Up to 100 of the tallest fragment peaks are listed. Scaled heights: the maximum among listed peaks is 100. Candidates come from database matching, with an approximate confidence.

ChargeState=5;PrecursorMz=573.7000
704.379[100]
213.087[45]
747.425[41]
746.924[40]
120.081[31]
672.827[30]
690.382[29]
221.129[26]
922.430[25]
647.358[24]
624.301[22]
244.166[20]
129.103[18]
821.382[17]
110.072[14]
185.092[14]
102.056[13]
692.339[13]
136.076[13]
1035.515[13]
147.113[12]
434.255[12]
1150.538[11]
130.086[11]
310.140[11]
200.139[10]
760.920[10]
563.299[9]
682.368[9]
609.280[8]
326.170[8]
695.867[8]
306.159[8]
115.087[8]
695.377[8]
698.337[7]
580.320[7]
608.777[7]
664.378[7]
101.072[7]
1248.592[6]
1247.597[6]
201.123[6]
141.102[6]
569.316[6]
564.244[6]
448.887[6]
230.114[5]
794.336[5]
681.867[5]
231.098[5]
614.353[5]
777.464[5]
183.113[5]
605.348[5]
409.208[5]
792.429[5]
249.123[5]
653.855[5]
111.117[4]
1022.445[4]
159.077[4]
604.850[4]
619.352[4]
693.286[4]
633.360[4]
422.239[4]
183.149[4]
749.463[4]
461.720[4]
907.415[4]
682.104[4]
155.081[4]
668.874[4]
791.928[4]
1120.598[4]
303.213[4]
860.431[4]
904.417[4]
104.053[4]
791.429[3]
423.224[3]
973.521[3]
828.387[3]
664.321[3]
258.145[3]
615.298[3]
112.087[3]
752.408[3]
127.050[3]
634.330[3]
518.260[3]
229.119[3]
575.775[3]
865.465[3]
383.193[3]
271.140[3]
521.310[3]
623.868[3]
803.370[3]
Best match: TFTQRSRLFVGNLPPDITEEEMRK
ID confidence: confident
Other possibilities: nothing close
Modified residues: none | Chemical formula: C125H202N36O39S | Mass error: -0.5 ppm | Intensity explained: 62% | Cleavages seen: 16 of 23 | Species: Homo sapiens | Measured neutral mass: 2863.464 Da | Residues the ladder does not order: T1-F2, T3-R5, S6-F9, V10-G11
Marked peaks: 101.072 (imm. Q); 102.056 (imm. E); 104.053 (imm. M); 112.087 (imm. R-NH3); 120.081 (imm. F); 129.103 (y1-H2O); 130.086 (y1-NH3); 147.113 (y1); 185.092 (internal PD-CO); 201.123 (internal DI-CO); 213.087 (internal PD); 221.129 (a2); 229.119 (internal DI); 230.114 (internal TQ); 231.098 (internal TE); 249.123 (b2); 271.140 (internal VGN); 303.213 (y2); 310.140 (internal PPD); 326.170 (internal PDI); 422.239 (internal NLPP); 423.224 (internal LPPD); 434.255 (y3); 448.887 (y11^3+); 461.720 (y7^2+); 518.260 (y8^2+); 563.299 (y4); 569.316 (b9^2+); 575.775 (y9^2+); 615.298 (y10-H2O^2+); 624.301 (y10^2+); 634.330 (b5); 647.358 (b11^2+); 672.827 (y11^2+); 692.339 (y5); 695.377 (b12-H2O^2+); 695.867 (b12-NH3^2+); 704.379 (b12^2+); 752.408 (b13-NH3^2+); 760.920 (b13^2+); 803.370 (y6-H2O); 821.382 (y6); 860.431 (b7-NH3); 904.417 (y7-H2O); 922.430 (y7); 973.521 (b8-NH3); 1035.515 (y8); 1120.598 (b9-NH3); 1150.538 (y9); 1247.597 (y10); 1248.592 (y10 isotope)

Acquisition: The sample was prepared from Homo sapiens. Ni-NTA purification of 6His-SUMO2(T90K) conjugates from HEK293 cell lysates, Lys-C (optionally Glu-C) digestion, anti-diGly-lysine peptide immunoprecipitation, LC-MS/MS on Q Exactive. Sample details: material: cells; method: Q Exactive LC-MS/MS. Peptides were fragmented with HCD.